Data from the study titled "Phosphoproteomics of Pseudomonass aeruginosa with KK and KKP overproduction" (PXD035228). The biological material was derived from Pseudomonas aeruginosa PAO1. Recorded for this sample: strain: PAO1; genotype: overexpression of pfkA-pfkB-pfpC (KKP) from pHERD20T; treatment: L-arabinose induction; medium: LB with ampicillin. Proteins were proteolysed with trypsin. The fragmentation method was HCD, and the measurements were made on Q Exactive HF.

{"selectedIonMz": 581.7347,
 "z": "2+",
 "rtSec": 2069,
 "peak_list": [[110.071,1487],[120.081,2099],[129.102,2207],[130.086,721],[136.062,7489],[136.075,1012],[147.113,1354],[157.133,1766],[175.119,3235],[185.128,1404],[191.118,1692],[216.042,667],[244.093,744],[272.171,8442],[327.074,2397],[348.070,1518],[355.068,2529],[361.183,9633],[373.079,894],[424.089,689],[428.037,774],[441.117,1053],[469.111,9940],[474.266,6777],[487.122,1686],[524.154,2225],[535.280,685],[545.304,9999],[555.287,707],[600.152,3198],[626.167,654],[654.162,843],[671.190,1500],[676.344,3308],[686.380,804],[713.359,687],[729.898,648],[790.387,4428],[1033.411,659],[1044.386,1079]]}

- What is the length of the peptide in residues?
  Peptide length = 9 residues.

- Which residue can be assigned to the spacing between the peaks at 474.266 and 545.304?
  Here the gap is 71.038, a match for alanine (A) with its residue mass of 71.037.

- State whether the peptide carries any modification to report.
  Yes: phosphorylation on Y2.

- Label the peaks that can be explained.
  136.08 is Imm-Y, 157.13 is internal AL-CO, 175.12 is y1, 185.13 is internal AL, 216.04 is Imm-Y(ph), 355.07 is b2-H2O, 361.18 is y3, 373.08 is b2, 469.11 is b3-H2O, 474.27 is y4, 487.12 is b3, 545.30 is y5, 600.15 is b4-H2O, 671.19 is b5-H2O, 676.34 is y6, 790.39 is y7, 1033.41 is y8

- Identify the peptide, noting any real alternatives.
  1. EY[+79.9663]NMALGER (prob. 99%)

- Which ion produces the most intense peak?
  It is y5 at m/z 545.304: the last 5 residues (ALGER), charge 1+.

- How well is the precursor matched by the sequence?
  theoretical_mz=581.7336; error=+2.0 ppm.